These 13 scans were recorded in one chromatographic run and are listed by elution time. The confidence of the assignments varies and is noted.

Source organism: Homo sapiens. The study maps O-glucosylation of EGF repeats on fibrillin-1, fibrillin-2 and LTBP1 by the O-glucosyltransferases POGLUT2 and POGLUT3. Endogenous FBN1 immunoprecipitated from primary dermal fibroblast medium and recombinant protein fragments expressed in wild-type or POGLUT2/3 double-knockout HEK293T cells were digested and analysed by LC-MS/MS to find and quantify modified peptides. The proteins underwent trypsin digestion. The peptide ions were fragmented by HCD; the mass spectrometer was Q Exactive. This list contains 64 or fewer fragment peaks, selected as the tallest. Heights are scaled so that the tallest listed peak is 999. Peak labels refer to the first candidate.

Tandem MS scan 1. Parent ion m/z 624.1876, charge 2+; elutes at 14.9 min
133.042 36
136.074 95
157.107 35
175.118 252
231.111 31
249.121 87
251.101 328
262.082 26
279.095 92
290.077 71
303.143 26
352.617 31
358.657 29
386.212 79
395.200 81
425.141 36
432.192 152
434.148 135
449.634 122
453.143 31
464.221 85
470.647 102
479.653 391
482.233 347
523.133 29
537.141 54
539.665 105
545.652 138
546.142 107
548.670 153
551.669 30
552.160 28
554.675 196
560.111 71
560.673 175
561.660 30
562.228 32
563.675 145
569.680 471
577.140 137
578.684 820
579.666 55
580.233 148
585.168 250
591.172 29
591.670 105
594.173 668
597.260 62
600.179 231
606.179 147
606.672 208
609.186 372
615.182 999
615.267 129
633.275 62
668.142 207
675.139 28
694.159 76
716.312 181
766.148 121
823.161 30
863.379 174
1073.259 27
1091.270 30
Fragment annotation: y1 (175.118), y3 (395.200), y4 (482.233), y7++ (479.653), b2 (290.077), b3 (453.143), b5 (766.148), b8 (1073.259), y1-H2O (157.107), y4-H2O (464.221), y7-H2O++ (470.647), a1 (133.042), a2 (262.082), a3 (425.141), prec-H2O++ (615.182), immonium Y (136.074)
Candidate: C(+57.02)EYC(+57.02)DSGYR with a calcium ion in place of two protons (+37.947 Da) (unlocalised) (confidence 90%)
Protein: Latent-transforming growth factor beta-binding protein 1 (LTBP1, Q14766)
Neutral mass: 1246.361 Da

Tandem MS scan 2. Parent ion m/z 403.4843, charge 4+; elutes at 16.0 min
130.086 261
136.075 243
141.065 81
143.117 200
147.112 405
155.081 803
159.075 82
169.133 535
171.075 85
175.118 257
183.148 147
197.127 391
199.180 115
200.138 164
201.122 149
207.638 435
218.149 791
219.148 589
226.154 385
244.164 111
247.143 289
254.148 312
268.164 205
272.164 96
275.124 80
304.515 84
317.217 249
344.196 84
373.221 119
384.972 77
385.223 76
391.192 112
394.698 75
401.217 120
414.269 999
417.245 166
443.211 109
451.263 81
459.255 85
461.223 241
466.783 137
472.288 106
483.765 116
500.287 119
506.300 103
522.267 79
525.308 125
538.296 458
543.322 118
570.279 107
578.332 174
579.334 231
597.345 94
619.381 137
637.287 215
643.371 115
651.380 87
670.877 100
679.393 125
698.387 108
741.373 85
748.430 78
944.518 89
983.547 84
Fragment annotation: y1 (147.112), y2 (218.149), y3 (317.217), y4 (414.269), y4++ (207.638), y6 (643.371), y9 (983.547), y12++ (679.393), b2 (155.081), b3 (254.148), b4 (401.217), b5 (500.287), y1-NH3 (130.086), y2-H2O (200.138), y2-NH3 (201.122), y7-NH3 (741.373), y9-NH3++ (483.765), y11-NH3++ (597.345), y12-NH3++ (670.877), a3 (226.154), a4 (373.221), a5 (472.288), internal PV-CO (169.133), internal PV (197.127), internal VF-CO (219.148), internal VF (247.143), internal PVA (268.164), internal PVF (344.196)
Candidate: GPVFVKPKN(+0.98)TQPVAK (confidence 90%) / GPVFVKPKNTQ(+0.98)PVAK (confidence 10%)
Localization is not certain.
Precursor mass error: -6.9 ppm
Share of listed intensity explained: 63%
Bonds covered: 10 of 14
Protein: Latent-transforming growth factor beta-binding protein 1 (LTBP1, Q14766)
Neutral mass: 1609.908 Da
Residues the ladder does not order: G1-P2, P7-N9, T10-Q11

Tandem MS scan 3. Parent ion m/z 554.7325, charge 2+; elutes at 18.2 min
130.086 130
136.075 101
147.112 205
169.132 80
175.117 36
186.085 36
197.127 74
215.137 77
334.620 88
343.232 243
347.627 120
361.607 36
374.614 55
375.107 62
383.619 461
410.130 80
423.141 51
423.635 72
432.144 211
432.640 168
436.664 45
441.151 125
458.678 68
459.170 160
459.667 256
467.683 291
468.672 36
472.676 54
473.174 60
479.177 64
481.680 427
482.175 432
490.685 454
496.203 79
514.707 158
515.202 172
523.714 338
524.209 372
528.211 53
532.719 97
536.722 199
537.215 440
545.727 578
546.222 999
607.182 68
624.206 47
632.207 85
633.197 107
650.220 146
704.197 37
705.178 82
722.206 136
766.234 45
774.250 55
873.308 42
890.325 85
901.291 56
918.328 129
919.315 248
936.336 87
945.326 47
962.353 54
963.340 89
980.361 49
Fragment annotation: none made
Candidate: unassigned
Neutral mass: 1107.450 Da

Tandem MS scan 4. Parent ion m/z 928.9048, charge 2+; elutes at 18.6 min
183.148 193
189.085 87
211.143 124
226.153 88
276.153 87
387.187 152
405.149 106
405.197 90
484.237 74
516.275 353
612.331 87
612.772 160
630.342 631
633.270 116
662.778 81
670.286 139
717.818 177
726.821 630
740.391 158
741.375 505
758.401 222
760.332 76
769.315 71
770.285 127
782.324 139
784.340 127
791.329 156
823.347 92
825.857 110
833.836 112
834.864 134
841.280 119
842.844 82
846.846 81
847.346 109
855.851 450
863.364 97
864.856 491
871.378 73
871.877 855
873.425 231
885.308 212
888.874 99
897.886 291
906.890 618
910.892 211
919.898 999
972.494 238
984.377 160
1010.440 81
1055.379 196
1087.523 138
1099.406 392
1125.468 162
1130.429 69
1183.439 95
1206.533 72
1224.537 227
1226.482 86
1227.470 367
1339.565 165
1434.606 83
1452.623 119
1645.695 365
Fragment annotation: none made
Candidate: none found
Neutral mass: 1855.795 Da

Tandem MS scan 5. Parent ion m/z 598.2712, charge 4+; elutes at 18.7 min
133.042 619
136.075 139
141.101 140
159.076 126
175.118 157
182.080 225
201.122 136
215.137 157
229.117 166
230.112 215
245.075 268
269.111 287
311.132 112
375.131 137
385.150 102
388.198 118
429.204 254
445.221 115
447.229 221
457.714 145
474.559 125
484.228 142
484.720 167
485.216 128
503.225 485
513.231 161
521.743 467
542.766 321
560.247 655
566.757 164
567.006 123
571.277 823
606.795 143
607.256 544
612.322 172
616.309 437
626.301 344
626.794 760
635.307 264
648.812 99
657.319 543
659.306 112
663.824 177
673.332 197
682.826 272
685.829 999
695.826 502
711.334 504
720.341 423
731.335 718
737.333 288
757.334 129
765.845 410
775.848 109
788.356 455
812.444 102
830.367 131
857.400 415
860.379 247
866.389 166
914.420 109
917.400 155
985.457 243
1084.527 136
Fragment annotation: y1 (175.118), y4 (447.229), y5 (607.256), y6 (720.341), y7 (857.400), y7++ (429.204), y8 (985.457), y9 (1084.527), y9++ (542.766), y10++ (606.795), y11++ (657.319), y12++ (737.333), y13++ (830.367), b3 (388.198), b4 (503.225), b5 (616.309), b6 (731.335), b7 (917.400), y8-H2O++ (484.228), y8-NH3++ (484.720), y11-NH3++ (648.812), b4-H2O (485.216), internal C(+57.02)VD (375.131), immonium C(cam) (133.042)
Candidate: KC(+57.02)VDIDE(+57.02)C(+57.02)TQVQHLC(+57.02)SQGR (confidence 25%) / K(+57.02)C(+57.02)VDIDEC(+57.02)TQVQHLC(+57.02)SQGR (confidence 10%) / KC(+57.02)VDIDEC(+57.02)TQVQH(+57.02)LC(+57.02)SQGR (confidence 5%) / (+57.02)-KC(+57.02)VDIDEC(+57.02)TQVQHLC(+57.02)SQGR (confidence 5%) / other (confidence 55%)
Localization is not certain.
Neutral mass: 2389.056 Da

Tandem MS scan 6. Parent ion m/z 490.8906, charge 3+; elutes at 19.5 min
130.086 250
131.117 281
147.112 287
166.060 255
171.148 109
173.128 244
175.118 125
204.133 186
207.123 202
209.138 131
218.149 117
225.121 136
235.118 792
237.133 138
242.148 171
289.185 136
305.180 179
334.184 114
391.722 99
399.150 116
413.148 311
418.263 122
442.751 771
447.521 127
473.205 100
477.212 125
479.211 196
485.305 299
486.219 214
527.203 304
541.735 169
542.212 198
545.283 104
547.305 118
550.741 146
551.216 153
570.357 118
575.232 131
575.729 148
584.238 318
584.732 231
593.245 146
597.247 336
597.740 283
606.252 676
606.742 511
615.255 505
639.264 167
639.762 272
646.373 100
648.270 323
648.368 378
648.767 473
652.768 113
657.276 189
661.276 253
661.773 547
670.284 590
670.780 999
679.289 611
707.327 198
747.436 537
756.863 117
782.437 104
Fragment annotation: y1 (147.112), y2 (204.133), y3 (305.180), y4 (418.263), y5 (547.305), y6 (646.373), y9++ (486.219), y10++ (550.741), y11++ (615.255), y12++ (679.289), b2 (242.148), y1-NH3 (130.086), y9-H2O++ (477.212), y10-H2O++ (541.735), y11-H2O++ (606.252), y11-NH3++ (606.742), y12-H2O++ (670.284), y12-NH3++ (670.780), b2-NH3 (225.121)
Candidate: IQEEGTEVELTGK + a calcium ion in place of two protons (+37.947 Da) (site open) (confidence 90%)
Protein: Alpha-2-macroglobulin (A2M, Q7SIH1)
Neutral mass: 1469.650 Da

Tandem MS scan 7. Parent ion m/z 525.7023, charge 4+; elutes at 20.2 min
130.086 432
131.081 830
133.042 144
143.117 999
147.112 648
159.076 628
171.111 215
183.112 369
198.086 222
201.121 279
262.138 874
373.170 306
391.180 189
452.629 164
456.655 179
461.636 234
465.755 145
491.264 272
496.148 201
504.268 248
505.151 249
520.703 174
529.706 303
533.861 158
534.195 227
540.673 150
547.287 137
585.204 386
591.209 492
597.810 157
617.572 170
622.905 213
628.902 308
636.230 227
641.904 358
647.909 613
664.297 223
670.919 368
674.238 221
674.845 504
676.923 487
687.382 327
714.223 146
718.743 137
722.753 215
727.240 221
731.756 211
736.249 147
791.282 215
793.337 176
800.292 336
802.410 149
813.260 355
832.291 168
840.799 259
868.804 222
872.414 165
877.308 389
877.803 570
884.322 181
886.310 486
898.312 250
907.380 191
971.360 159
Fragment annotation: y1 (147.112), y2 (262.138), y3 (391.180), y4 (504.268), y5 (664.297), y6 (793.337), y7 (907.380), y11++ (731.756), y12++ (800.292), y12+++ (533.861), y14++ (886.310), y14+++ (591.209), y15+++ (628.902), y16++ (971.360), y16+++ (647.909), y17+++ (676.923), b2 (159.076), b10++ (540.673), b13++ (718.743), y1-NH3 (130.086), y3-H2O (373.170), y11-H2O++ (722.753), y12-H2O++ (791.282), y14-H2O++ (877.308), y14-NH3++ (877.803), b3-H2O (198.086), a2 (131.081), internal GL-CO (143.117), internal GL (171.111), immonium C(cam) (133.042), y12+++ 13C (534.195)
Candidate: ASGLGDHC(+57.02)EDINEC(+57.02)LEDK, carrying a calcium ion in place of two protons (+37.947 Da) at an undetermined site (confidence 90%)
Protein: Latent-transforming growth factor beta-binding protein 1 (LTBP1, Q14766)
Neutral mass: 2098.780 Da

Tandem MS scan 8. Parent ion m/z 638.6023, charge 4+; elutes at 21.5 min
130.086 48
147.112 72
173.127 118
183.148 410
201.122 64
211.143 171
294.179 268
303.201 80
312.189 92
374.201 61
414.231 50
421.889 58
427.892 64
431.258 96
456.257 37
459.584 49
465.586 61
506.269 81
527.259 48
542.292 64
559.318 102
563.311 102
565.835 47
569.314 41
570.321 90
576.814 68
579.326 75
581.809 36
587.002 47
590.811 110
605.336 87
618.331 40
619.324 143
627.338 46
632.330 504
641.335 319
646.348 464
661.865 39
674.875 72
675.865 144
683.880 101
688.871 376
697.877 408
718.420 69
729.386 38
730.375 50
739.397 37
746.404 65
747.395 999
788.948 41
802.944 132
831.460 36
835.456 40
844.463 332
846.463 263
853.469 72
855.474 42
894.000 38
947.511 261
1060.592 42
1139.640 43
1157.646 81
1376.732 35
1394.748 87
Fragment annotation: y1 (147.112), y3 (303.201), y4 (431.258), y5 (559.318), y6 (646.348), y7 (747.395), y7++ (374.201), y8 (846.463), y9 (947.511), y10 (1060.592), y11 (1157.646), y11++ (579.326), b2 (211.143), b5 (506.269), b6 (605.336), b7 (718.420), b8 (855.474), b11++ (590.811), b12++ (641.335), b12+++ (427.892), b13 (1394.748), b13++ (697.877), b13+++ (465.586), b14++ (746.404), b15++ (802.944), b16++ (853.469), b16+++ (569.314), y1-NH3 (130.086), y4-NH3 (414.231), y5-NH3 (542.292), y7-H2O (729.386), y7-NH3 (730.375), y11-H2O (1139.640), y11-H2O++ (570.321), b11-H2O++ (581.809), b12-H2O++ (632.330), b13-H2O (1376.732), b13-H2O++ (688.871), b16-H2O++ (844.463), b17-H2O++ (894.000), a2 (183.148), internal TV-CO (173.127), internal TV (201.122), internal TLP-H2O (294.179), internal TLP (312.189)
Candidate: (+26.02)-ALGTHVIHSTHTLPLTVTSQQGVK (confidence 65%) / other (confidence 35%)
Neutral mass: 2550.380 Da

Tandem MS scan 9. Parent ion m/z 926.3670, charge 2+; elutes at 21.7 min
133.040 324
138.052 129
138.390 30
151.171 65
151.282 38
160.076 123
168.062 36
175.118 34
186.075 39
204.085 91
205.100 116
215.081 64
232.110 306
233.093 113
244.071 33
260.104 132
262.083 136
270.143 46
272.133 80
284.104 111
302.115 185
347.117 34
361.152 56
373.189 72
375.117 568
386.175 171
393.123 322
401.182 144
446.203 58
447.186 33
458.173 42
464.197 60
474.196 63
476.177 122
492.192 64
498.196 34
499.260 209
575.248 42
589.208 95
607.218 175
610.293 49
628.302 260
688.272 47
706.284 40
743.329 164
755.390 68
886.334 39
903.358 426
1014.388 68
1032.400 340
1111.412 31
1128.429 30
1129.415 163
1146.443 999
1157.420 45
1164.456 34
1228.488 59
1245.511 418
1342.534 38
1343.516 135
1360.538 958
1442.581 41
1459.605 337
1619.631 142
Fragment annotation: y1 (175.118), y2 (272.133), y3 (386.175), y4 (499.260), y5 (628.302), y6 (743.329), y7 (903.358), y8 (1032.400), y9 (1146.443), y10 (1245.511), y11 (1360.538), y12 (1459.605), y13 (1619.631), b2 (233.093), b3 (393.123), b4 (492.192), b5 (607.218), b6 (706.284), y5-H2O (610.293), y7-NH3 (886.334), y8-H2O (1014.388), y9-H2O (1128.429), y9-NH3 (1129.415), y10-NH3 (1228.488), y11-H2O (1342.534), y11-NH3 (1343.516), y12-NH3 (1442.581), b2-H2O (215.081), b3-H2O (375.117), b5-H2O (589.208), b6-H2O (688.272), a2 (205.100), a4 (464.197), internal C(+57.02)V-CO (232.110), internal TC(+57.02)-H2O (244.071), internal C(+57.02)V (260.104), internal TC(+57.02) (262.083), internal TC(+57.02)V (361.152), internal C(+57.02)VDV (474.196), internal TC(+57.02)VD (476.177)
Candidate: MTC(+57.02)VDVNEC(+57.02)DELNN(-17.03)R (confidence 60%) / MTC(+57.02)VDVNEC(+57.02)DELN(-17.03)NR (confidence 15%) / other (confidence 25%)
Localization is not certain.
Neutral mass: 1850.719 Da

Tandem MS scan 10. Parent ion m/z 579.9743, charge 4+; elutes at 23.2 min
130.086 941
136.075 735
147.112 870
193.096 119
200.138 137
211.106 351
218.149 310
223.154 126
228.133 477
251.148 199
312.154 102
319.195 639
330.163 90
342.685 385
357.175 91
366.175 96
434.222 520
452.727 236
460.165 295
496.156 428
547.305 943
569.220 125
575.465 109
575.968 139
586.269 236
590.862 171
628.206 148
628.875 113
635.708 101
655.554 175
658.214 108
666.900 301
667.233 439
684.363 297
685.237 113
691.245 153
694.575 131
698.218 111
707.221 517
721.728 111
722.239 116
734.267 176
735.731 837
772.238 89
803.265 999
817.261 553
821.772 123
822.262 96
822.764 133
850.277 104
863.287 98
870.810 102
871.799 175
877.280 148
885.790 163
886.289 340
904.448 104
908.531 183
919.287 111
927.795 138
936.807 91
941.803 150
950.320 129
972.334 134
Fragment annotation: y1 (147.112), y2 (218.149), y3 (319.195), y4 (434.222), y5 (547.305), y6 (684.363), y6++ (342.685), y8 (904.448), y8++ (452.727), y14++ (870.810), b2 (228.133), b3 (357.175), b14++ (885.790), y1-NH3 (130.086), y16-NH3++ (972.334), b2-NH3 (211.106), b14-NH3++ (877.280), a2 (200.138), prec-H2O++++ (575.465), internal HL-CO (223.154), internal HL (251.148), internal LDT-H2O (312.154), internal LDT (330.163), internal HLD (366.175), immonium Y (136.075), b14++ 13C (886.289)
Candidate: VQEGYTC(+57.02)DC(+57.02)FDGYHLDTAK and a calcium ion in place of two protons (+37.947 Da), position not fixed by the fragments (confidence 90%)
Protein: Latent-transforming growth factor beta-binding protein 1 (LTBP1, Q14766)
Neutral mass: 2315.868 Da

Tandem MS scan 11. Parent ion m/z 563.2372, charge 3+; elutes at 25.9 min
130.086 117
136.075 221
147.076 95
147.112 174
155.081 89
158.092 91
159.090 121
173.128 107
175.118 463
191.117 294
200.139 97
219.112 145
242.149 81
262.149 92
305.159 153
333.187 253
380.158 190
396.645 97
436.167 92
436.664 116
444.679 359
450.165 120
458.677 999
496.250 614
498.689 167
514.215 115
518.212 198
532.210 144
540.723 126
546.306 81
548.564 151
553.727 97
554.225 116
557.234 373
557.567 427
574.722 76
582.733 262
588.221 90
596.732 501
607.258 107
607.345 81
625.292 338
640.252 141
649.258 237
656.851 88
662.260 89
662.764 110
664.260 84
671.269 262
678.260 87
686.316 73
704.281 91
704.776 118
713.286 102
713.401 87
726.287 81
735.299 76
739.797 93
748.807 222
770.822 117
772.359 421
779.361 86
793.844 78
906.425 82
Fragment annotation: y1 (175.118), y2 (262.149), y3 (333.187), y4 (496.250), y5 (625.292), y6 (772.359), y11++ (671.269), y12++ (735.299), y13++ (770.822), y13+++ (514.215), b2 (219.112), y1-NH3 (158.092), y11-H2O++ (662.260), y11-NH3++ (662.764), a2 (191.117), prec-H2O+++ (557.234), prec-NH3+++ (557.567), immonium Y (136.075)
Candidate: FAQPGTFEFEYASR with a calcium ion in place of two protons (+37.947 Da); the site is not settled (confidence 90%)
Protein: Paraspeckle component 1 (PSPC1, Q8WXF1)
Neutral mass: 1686.690 Da

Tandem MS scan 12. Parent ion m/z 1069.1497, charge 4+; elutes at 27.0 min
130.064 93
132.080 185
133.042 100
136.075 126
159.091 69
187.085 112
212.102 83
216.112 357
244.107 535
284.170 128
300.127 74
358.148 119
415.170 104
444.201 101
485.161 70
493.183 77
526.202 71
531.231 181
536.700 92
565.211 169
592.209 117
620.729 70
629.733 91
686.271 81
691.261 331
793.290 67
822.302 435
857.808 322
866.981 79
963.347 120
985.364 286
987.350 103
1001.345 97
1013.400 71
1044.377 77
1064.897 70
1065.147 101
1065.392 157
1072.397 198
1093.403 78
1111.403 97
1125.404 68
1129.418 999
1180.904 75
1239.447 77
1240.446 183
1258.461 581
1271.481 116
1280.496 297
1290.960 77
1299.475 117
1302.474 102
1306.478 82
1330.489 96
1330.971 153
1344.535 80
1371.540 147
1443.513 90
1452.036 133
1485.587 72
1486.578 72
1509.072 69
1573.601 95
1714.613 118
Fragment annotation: y2 (284.170), y3 (444.201), y4 (531.231), y5 (691.261), y6 (822.302), y7 (985.364), y7++ (493.183), y8 (1072.397), y8++ (536.700), y9 (1129.418), y9++ (565.211), y10 (1258.461), y10++ (629.733), y11 (1371.540), y11++ (686.271), y12 (1485.587), y19++ (1125.404), y22++ (1280.496), b2 (244.107), b3 (358.148), b4 (415.170), b14 (1714.613), y9-H2O (1111.403), y10-H2O (1240.446), y10-H2O++ (620.729), y22-H2O++ (1271.481), b5-NH3 (526.202), a2 (216.112), prec-NH3++++ (1064.897), internal PN (212.102), internal NGQ (300.127), immonium C(cam) (133.042), immonium Y (136.075), immonium W (159.091), prec-NH3++++ 13C (1065.147), prec-NH3++++ 13C2 (1065.392), y12 13C (1486.578)
Candidate: GWNGQC(+57.02)LDVDEC(+57.02)LEPNVC(+57.02)ANGDC(+57.02)SNLEGSYMC(+57.02)SC(+57.02)HK with a potassium ion in place of a proton (+37.956 Da) (unlocalised) (confidence 40%) / other (confidence 60%)
Neutral mass: 4272.570 Da

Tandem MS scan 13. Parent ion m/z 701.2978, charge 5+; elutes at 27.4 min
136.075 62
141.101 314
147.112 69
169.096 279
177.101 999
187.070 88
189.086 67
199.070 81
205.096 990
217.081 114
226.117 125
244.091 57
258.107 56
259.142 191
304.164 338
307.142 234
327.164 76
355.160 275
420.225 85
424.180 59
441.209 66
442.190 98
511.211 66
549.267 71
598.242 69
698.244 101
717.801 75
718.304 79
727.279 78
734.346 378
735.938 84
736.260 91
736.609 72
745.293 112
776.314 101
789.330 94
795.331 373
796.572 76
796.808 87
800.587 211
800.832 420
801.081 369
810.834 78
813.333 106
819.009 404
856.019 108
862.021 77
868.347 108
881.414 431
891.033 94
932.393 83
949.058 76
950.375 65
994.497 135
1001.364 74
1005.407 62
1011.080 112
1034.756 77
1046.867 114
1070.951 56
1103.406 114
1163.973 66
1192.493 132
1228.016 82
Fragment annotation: y1 (147.112), y2 (307.142), y3 (420.225), y4 (549.267), y6 (734.346), y7 (881.414), y7++ (441.209), y8 (994.497), y11++ (717.801), y13++ (810.834), y14++ (868.347), y15++ (932.393), y17++ (1070.951), y19++ (1163.973), y19+++ (776.314), y20++ (1192.493), y20+++ (795.331), y21++ (1228.016), y21+++ (819.009), y22+++ (862.021), y23+++ (891.033), y25+++ (949.058), y27+++ (1011.080), y28+++ (1034.756), b2 (205.096), b3 (304.164), y16-NH3++ (1005.407), a2 (177.101), internal PA-CO (141.101), internal PA (169.096), internal GE (187.070), internal ES-CO (189.086), internal ES-H2O (199.070), internal ES (217.081), internal PAG (226.117), internal EN (244.091), internal QE (258.107), internal PAGE (355.160), internal PAGES (442.190), immonium Y (136.075), y11++ 13C (718.304)
Candidate: GFVPAGESSSEAGGENYKDADEC(+57.02)LLFGQEIC(+57.02)K with a calcium ion in place of two protons (+37.947 Da) (unlocalised) (confidence 90%)
Protein: Latent-transforming growth factor beta-binding protein 1 (LTBP1, Q14766)
Neutral mass: 3501.453 Da